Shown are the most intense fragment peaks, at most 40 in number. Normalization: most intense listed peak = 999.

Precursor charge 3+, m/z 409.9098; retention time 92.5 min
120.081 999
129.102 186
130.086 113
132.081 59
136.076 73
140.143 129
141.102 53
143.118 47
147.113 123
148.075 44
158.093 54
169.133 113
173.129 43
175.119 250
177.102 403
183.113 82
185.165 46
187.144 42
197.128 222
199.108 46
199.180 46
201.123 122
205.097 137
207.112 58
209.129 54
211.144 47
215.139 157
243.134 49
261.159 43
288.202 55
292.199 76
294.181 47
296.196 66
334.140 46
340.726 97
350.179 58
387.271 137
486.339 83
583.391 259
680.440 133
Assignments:
| m/z | ion |
|---|---|
| 175.119 | y1 +R |
| 288.202 | y2 +L |
| 387.271 | y3 +V |
| 486.339 | y4 +V |
| 583.391 | y5 +P |
| 292.199 | y5++ |
| 680.440 | y6 +P |
| 340.726 | y6++ |
| 205.097 | b2 +GF |
| 334.140 | b3 +E |
| 158.093 | y1-NH3 |
| 177.102 | a2 |
| 169.133 | internal-PV-CO |
| 187.144 | internal-IT-CO |
| 197.128 | internal-PV |
| 199.108 | internal-TP |
| 215.139 | internal-IT |
| 243.134 | internal-EI |
| 294.181 | internal-PPV |
| 296.196 | internal-PVV |
| 120.081 | immonium F |
Putative IDs:
  GFEITPPVVLR (firm)
PTMs: none; Formula: C58H94N14O15; Monoisotopic mass: 1226.7023 Da; Error: +4.3 ppm; Share of listed intensity explained: 71%; Protein match: Nucleophosmin (NPM1, P06748); Taxon: Homo sapiens

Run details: The sample was taken from Homo sapiens. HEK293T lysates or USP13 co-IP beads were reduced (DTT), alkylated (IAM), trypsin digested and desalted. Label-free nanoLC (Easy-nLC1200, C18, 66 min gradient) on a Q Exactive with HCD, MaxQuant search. The peptides result from digestion with trypsin. The mass spectrometer used was Q Exactive, with HCD as the fragmentation method.